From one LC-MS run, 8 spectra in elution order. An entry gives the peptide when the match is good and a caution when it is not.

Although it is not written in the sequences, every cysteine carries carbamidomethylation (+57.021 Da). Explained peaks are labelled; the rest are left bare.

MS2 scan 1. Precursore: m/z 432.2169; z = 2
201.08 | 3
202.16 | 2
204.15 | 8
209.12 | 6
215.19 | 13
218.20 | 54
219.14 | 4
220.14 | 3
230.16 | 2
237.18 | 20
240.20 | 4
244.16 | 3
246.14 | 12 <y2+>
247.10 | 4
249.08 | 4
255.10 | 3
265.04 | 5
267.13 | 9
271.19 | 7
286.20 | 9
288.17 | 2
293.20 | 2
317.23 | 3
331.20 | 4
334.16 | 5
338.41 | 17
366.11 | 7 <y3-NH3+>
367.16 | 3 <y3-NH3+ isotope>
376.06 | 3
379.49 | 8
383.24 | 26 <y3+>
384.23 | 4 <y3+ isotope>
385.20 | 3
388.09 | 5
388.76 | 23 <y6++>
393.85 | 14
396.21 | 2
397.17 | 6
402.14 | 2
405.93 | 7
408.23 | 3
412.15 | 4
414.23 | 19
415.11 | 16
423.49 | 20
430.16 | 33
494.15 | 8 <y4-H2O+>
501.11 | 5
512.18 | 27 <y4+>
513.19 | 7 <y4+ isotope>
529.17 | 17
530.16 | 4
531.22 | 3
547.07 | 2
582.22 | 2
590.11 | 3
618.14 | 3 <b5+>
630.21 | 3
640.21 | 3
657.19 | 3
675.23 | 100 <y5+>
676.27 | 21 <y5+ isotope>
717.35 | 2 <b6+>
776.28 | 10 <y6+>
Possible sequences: {"STYEHVK": 0.95}
Calculated monoisotopic mass: 862.4185 Da
Source protein: Uncharacterized protein YwjB (ywjB, P45862)
Protein positions: 53-59
Precursor neutral mass: 862.419 Da

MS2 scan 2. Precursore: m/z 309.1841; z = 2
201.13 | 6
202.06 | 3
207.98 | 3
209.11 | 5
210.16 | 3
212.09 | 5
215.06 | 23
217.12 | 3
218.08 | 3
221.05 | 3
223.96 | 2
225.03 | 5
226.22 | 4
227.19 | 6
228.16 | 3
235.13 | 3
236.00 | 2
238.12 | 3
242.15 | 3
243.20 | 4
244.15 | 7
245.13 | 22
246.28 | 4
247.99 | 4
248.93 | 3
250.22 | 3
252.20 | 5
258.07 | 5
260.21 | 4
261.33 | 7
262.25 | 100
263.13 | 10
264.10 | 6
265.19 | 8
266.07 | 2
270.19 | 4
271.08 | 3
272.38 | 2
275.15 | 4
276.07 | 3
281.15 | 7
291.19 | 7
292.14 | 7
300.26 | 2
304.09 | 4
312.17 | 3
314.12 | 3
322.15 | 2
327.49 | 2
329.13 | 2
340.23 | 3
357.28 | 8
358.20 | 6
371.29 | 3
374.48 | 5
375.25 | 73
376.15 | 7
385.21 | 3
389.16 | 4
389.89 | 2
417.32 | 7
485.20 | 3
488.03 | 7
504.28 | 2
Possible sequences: no confident match
Precursor neutral mass: 616.354 Da

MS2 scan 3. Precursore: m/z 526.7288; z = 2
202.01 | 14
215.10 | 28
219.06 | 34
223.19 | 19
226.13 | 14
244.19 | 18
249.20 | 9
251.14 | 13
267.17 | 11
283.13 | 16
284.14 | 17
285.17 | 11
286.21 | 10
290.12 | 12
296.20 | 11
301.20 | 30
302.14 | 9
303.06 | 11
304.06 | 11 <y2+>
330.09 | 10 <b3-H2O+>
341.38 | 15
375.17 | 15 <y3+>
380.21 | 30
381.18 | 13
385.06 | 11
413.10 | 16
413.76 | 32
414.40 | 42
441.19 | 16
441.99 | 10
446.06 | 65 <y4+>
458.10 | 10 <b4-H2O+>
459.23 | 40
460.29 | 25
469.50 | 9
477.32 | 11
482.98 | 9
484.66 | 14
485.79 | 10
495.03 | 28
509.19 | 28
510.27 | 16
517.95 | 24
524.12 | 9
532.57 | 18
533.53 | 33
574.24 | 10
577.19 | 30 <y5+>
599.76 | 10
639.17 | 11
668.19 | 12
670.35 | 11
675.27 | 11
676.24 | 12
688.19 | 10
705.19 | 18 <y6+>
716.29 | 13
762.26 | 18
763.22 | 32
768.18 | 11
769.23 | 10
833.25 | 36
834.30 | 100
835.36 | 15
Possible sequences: {"ESMQMAAER": 0.85, "anything else": 0.15}
Calculated monoisotopic mass: 1051.4427 Da
Source protein: tRNA dimethylallyltransferase (miaA, O31795)
Protein positions: 128-136
Precursor neutral mass: 1051.443 Da

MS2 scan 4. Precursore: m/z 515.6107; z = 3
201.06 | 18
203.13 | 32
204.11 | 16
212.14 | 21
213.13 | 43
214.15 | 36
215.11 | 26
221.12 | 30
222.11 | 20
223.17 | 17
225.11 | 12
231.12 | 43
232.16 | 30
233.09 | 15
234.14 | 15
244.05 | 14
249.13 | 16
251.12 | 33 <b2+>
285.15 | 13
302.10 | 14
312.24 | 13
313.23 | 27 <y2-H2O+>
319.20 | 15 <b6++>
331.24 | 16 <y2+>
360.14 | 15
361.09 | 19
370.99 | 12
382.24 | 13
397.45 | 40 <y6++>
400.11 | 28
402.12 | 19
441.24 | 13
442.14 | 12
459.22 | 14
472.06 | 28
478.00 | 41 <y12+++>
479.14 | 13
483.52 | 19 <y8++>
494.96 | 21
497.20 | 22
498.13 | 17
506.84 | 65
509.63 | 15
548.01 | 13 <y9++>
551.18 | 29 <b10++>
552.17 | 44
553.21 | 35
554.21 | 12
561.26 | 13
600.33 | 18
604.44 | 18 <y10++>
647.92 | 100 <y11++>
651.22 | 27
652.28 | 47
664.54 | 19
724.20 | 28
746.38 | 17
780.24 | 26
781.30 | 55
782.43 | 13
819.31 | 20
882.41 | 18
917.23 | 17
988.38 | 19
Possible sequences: {"IHSLEGDVYSIRR": 0.85, "anything else": 0.15}
Calculated monoisotopic mass: 1543.8107 Da
Source protein: Protein YxiB (yxiB, P42294)
Protein positions: 93-105
Precursor neutral mass: 1543.810 Da

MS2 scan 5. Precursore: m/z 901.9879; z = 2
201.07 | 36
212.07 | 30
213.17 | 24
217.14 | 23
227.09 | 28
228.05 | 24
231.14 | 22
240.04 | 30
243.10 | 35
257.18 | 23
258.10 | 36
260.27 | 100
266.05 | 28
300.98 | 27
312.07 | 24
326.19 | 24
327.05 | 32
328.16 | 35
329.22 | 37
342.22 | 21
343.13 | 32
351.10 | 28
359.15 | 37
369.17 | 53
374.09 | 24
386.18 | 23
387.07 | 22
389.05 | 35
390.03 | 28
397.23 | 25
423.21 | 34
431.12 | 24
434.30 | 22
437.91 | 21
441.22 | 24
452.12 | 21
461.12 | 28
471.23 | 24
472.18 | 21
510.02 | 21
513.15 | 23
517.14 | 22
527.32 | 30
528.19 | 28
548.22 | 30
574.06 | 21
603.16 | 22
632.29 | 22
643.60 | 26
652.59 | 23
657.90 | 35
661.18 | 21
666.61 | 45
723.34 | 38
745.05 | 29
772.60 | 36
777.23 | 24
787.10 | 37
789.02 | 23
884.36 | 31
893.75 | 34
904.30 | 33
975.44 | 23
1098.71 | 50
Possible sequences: no reliable match
Precursor neutral mass: 1801.961 Da

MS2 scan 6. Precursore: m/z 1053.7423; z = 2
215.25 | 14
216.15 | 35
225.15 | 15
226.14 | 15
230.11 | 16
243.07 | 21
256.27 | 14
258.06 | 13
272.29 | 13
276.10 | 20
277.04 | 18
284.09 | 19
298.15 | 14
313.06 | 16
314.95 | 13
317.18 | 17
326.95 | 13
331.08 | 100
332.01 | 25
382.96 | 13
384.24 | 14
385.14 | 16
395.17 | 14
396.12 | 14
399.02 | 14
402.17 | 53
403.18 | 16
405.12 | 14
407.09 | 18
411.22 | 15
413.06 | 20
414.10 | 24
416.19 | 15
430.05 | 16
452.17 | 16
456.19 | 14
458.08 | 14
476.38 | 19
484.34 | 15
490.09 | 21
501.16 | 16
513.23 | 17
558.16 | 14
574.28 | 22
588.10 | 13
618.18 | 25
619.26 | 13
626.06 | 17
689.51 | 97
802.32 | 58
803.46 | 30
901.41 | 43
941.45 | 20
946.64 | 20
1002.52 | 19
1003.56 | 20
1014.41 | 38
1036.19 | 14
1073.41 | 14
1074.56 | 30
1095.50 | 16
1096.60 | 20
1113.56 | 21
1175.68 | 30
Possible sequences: unknown
Precursor neutral mass: 2105.470 Da

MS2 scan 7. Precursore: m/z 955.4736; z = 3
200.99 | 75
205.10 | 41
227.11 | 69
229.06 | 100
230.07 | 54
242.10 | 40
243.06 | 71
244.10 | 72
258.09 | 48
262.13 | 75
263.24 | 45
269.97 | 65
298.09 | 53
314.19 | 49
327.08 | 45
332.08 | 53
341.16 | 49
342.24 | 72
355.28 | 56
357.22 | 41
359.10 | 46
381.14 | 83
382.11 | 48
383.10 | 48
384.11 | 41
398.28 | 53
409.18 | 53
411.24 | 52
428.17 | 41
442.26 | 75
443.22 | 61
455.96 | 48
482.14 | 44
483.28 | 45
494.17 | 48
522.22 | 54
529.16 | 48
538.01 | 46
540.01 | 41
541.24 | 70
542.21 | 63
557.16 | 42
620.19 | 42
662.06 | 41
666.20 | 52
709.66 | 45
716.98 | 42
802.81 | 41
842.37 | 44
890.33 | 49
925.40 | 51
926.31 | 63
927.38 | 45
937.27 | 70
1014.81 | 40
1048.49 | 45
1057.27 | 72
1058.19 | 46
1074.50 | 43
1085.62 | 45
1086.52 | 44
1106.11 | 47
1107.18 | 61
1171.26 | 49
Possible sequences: no peptide assigned
Precursor neutral mass: 2863.399 Da

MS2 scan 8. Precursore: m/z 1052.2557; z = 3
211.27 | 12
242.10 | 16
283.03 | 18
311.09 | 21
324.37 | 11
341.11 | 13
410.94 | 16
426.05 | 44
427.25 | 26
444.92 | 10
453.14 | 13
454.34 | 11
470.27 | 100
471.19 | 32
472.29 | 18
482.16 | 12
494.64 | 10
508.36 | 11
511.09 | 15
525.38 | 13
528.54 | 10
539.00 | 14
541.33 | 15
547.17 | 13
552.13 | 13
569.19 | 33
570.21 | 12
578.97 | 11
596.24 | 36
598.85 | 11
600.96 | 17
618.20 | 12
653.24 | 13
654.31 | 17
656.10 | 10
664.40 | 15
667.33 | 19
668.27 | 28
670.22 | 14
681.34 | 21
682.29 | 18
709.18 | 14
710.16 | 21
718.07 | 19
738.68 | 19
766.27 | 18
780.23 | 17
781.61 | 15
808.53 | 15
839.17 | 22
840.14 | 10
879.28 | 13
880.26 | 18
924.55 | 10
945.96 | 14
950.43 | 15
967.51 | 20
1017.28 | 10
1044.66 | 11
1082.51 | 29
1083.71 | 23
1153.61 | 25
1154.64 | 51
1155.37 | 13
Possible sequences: none found
Precursor neutral mass: 3153.745 Da

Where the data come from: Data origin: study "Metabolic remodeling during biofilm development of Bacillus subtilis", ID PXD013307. organism=Bacillus subtilis subsp. subtilis NCIB 3610 = ATCC 6051 = DSM 10. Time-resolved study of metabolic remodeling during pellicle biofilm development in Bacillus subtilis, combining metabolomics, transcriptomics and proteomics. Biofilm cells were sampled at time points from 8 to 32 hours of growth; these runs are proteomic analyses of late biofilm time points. Peptides were generated by digestion with trypsin. Fragmented by HCD. Fragment tolerance: 0.5 m/z.